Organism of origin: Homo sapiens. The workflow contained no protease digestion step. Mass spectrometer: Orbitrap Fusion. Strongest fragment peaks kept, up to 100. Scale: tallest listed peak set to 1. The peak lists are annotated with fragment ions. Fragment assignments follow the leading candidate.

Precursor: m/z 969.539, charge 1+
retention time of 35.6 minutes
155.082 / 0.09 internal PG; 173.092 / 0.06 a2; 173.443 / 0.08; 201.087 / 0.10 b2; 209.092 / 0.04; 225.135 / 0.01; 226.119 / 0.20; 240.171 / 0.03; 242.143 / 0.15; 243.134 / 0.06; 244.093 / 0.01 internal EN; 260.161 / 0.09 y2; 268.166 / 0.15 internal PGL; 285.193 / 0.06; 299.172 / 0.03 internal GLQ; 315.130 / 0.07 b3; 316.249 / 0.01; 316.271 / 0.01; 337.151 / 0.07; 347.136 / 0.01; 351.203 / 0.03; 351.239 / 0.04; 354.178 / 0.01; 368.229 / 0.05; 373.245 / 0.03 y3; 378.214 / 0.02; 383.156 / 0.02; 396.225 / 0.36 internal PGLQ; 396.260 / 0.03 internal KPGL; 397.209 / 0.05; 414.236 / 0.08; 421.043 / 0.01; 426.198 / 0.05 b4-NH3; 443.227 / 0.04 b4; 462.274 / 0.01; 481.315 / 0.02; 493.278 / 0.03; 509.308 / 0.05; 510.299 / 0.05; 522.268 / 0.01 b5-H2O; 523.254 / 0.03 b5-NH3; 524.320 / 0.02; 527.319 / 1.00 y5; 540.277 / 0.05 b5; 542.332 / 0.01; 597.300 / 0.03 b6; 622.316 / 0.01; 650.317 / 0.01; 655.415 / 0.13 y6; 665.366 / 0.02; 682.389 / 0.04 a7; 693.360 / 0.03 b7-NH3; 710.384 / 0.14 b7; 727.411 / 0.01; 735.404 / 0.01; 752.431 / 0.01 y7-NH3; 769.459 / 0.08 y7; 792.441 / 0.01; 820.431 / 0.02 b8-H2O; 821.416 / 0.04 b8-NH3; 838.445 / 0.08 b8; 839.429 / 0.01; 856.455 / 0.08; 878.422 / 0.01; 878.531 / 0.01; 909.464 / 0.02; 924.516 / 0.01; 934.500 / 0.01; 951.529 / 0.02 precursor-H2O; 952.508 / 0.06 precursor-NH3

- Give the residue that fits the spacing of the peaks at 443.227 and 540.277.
  The residue matching the gap of 97.050 is proline (P), residue mass 97.053.

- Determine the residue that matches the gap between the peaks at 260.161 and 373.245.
  Observed difference: 113.084. Matching residue: leucine or isoleucine (L/I). Residue mass: 113.084.

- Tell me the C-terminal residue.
  L/I, leucine or isoleucine.

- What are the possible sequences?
  AENKPGLQI
Posterior probability: 99%